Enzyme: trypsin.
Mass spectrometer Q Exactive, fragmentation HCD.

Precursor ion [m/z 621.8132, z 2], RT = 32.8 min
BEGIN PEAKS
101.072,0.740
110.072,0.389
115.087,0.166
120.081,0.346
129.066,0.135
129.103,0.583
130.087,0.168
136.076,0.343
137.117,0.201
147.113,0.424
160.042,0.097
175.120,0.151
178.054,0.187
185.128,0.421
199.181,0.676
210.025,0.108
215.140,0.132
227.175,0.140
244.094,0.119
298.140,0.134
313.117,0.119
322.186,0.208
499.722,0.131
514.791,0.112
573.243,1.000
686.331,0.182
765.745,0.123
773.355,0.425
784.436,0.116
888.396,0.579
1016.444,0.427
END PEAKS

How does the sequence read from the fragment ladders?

With a charge of 2+, the precursor at m/z 621.8132 amounts to 1241.612 Da as a neutral molecule.

y-ion ladder, read starting at the C-terminus, from H2O plus a proton (19.018):
y1 185.128: +166.110 = R(+10.01)
y 573.243: +388.115 = residues left unassigned
y 686.331: +113.088 = L/I
y 773.355: +87.024 = S
y 888.396: +115.041 = D
y 1016.444: +128.048 = Q
Subtracting the last y ion from MH+: 226.18 = a mass that would fit L/I + L/I

Putting the steps together: [226.18 Da]QDSL[388.115 Da]R[Label:13C(6)15N(4)]. This is not a full sequence. I and L are not distinguished.

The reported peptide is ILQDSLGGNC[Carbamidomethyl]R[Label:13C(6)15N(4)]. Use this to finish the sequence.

IL accounts for the 226.18 gap (calc. 226.168).
GGNC[Carbamidomethyl] accounts for the 388.115 gap (calc. 388.117).
The peptide's calculated mass is 1241.606 Da.

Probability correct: 99%
Interpreted peaks:
101.072 imm(Q)
185.128 y1
199.181 a2
227.175 b2
244.094 internal QD
499.722 y9-H2O^2
573.243 y5
686.331 y6
773.355 y7
888.396 y8
1016.444 y9